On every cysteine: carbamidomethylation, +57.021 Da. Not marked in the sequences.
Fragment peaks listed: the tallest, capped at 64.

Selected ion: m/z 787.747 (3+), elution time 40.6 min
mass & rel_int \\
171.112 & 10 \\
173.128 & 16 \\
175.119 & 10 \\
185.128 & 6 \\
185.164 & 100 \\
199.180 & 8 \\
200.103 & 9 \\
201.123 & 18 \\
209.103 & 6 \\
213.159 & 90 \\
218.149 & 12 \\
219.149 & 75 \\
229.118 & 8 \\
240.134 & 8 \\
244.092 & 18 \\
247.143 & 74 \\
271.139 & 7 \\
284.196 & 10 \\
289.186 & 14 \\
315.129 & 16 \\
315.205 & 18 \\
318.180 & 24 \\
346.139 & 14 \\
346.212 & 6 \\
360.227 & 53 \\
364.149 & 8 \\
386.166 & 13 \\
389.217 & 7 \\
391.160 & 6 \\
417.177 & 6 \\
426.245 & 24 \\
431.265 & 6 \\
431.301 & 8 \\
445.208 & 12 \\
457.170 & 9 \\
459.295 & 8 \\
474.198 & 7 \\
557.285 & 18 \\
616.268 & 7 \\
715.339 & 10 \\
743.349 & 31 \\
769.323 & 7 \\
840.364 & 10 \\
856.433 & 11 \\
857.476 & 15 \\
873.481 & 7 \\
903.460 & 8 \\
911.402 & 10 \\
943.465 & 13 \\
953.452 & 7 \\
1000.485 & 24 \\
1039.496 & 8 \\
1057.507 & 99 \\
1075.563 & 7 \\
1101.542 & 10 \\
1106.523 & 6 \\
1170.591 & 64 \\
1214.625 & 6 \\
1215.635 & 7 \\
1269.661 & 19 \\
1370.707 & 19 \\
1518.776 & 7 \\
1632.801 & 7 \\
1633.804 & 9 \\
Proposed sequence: LVFVAAQDFTVIGGSLGEMHAAK (high)
Modifications: none
Elemental formula: C107H169N27O31S
Intensity explained: 79%
Protein match: Carboxyl transferase (Cthe_0699, A3DDA5)
Residues: 87-109
Observed mass: 2360.219 Da
Residues the ladder does not order: L1-V2, A5-Q7, D8-F9, G17-E18, A22-K23
Fragment ions:
171.112 internal VA
185.164 a2
200.103 internal AQ
201.123 y2-NH3
209.103 internal HA
213.159 b2
218.149 y2
219.149 internal VF-CO
244.092 internal QD
247.143 internal VF
271.139 internal AAQ
289.186 y3
315.129 internal AQD
318.180 internal FVA
346.139 internal DFT-H2O
346.212 internal VFV
360.227 b3
364.149 internal DFT
386.166 internal AAQD
389.217 internal FVAA
391.160 internal QDF
426.245 y4
431.301 a4
459.295 b4
557.285 y5
743.349 y7
856.433 y8
943.465 y9
1000.485 y10
1039.496 y11-H2O
1057.507 y11
1170.591 y12
1269.661 y13
1370.707 y14
1632.801 y16
1633.804 y16 iso1

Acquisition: Sample details: organism: SEM1b microbial consortium (Ruminiclostridium thermocellum, Coprothermobacter proteolyticus, Methanothermobacter thermautotrophicus and others); material: cells from culture; medium: spruce cellulose medium; time: 18 h. Protease used: trypsin. Fragmentation by HCD; spectra measured on Q Exactive.